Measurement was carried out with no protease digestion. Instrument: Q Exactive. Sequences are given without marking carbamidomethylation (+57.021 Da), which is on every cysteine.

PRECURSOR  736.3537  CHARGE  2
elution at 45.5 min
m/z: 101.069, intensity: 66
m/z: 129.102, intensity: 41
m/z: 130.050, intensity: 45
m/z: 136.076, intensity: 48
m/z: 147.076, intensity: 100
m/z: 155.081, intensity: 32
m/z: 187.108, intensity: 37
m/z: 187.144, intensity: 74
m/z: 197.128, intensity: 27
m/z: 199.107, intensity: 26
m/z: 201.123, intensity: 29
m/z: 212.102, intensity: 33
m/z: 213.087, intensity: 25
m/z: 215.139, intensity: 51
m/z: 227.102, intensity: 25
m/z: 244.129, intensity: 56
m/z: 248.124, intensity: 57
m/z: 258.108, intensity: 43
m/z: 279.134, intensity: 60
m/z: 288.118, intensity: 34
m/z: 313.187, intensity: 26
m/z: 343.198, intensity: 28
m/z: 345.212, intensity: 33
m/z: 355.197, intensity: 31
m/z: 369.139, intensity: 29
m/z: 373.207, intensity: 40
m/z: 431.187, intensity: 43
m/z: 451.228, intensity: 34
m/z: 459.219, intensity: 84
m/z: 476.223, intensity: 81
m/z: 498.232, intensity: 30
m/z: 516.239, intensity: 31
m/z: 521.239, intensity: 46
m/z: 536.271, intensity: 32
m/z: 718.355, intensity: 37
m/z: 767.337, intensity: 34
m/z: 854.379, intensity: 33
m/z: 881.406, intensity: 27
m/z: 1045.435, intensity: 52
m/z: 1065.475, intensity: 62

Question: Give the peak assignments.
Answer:
y1 147.076
y2 248.124
y4 459.219
y5 516.239
b2 215.139
b3 343.198
y1-17 130.050
y5-18 498.232
b2-18 197.128
a2 187.144
imm Q 101.069

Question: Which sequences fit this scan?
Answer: TLQEQLENGPNTQ (prob. 0.99)

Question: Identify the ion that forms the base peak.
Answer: The peak at m/z 147.076 comes from y1, that is, the last residue (Q), charge 1+.

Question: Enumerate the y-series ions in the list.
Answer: y1, y2, y4 and y5.

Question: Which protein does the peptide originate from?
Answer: Ribosome-binding protein 1 (Rrbp1, Q99PL5), residues 985 to 997.

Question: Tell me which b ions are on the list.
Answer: b2 and b3.